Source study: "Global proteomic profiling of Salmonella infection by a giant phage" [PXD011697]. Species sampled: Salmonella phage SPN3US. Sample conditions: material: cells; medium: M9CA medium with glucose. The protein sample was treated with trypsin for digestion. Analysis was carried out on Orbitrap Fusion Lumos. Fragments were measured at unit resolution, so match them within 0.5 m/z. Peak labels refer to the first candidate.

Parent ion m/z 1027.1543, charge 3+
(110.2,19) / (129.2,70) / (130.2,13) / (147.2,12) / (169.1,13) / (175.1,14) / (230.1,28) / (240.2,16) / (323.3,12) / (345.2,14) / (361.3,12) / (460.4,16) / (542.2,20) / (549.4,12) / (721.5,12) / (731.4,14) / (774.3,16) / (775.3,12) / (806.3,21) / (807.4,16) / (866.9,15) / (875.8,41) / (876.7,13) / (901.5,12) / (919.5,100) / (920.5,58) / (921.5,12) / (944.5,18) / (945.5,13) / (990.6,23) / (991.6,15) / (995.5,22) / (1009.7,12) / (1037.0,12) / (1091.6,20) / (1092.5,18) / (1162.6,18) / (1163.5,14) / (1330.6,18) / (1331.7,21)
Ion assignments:
y1-H2O: 129.2
y1: 147.2
b2 or b4++: 230.1
b3: 345.2
y3: 361.3
y9++: 460.4
y5: 549.4
y7: 721.5
b6: 774.3
b15++: 875.8
y9-H2O: 901.5
y9: 919.5
y9 isotope: 920.5
b8: 944.5
b8 isotope: 945.5
y10: 990.6
y10 isotope: 991.6
y11: 1091.6
y12: 1162.6
y12 isotope: 1163.5
y14: 1330.6
Ranking:
  TKDNEWAVYTHDSSDPAATAPTTASTTLK [very high, 99%]
Modifications: none; Theoretical neutral mass: 3078.4418 Da; Error: -0.2 ppm; Matched intensity: 65%; Cleavages seen: 12 of 28; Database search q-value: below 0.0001; Measured neutral mass: 3078.441 Da; Residues the ladder does not order: T1-D3, N4-W6, A7-V8, Y9-D15, P16-A17, P21-T22, T23-A24, S25-T26, T27-L28